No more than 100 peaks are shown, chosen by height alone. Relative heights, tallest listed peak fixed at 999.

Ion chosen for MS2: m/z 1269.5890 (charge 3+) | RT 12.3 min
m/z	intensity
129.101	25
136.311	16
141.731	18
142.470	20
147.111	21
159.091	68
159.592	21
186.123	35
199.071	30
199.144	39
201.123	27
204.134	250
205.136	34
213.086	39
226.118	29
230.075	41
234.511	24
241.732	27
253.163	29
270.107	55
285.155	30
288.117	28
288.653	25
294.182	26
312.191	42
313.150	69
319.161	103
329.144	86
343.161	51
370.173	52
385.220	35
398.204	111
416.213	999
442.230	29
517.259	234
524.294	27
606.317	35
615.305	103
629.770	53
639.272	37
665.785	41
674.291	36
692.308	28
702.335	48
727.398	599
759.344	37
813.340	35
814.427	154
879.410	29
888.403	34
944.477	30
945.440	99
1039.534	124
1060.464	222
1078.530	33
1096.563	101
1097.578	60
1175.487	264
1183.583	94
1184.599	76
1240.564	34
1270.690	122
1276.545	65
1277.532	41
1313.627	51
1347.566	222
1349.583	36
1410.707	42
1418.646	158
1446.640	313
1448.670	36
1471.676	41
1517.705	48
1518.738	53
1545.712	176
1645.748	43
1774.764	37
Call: LRDTESGWDDTAVVNDLSSTSSGTESGPQSPLTPDGK
Estimated probability: 99%
Intensity explained: 84%; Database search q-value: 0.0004
Ion assignments:
129.101 y1-H2O
147.111 y1
159.091 Imm-W
186.123 y2-H2O
199.144 int(VV)
201.123 int(LS)
204.134 y2
205.136 y2 M+1
213.086 int(PD)
226.118 int(PQ)
230.075 int(ND)
253.163 b2-NH3
270.107 int(PDG)
288.117 int(DTA)
294.182 int(PLT-H2O)
312.191 int(PLT)
313.150 int(PQS)
319.161 y3
329.144 int(VND)
343.161 b6-NH3 2+
370.173 int(SGPQ)
385.220 b3
398.204 y4-H2O
416.213 y4
442.230 int(VNDL)
517.259 y5
615.305 b5
629.770 b11-H2O 2+
665.785 b12-NH3 2+
674.291 b12 2+
702.335 b6
727.398 y7
814.427 y8
945.440 b8
1039.534 y10
1060.464 b9
1078.530 y11-H2O
1096.563 y11
1175.487 b10
1183.583 y12
1276.545 b11
1347.566 b12
1418.646 a13
1446.640 b13
1517.705 a14
1545.712 b14
1645.748 b32 2+
1774.764 b16

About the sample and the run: Conditions of this sample: material: cells. Proteolysis: trypsin. The instrument in this experiment was Orbitrap Fusion Lumos.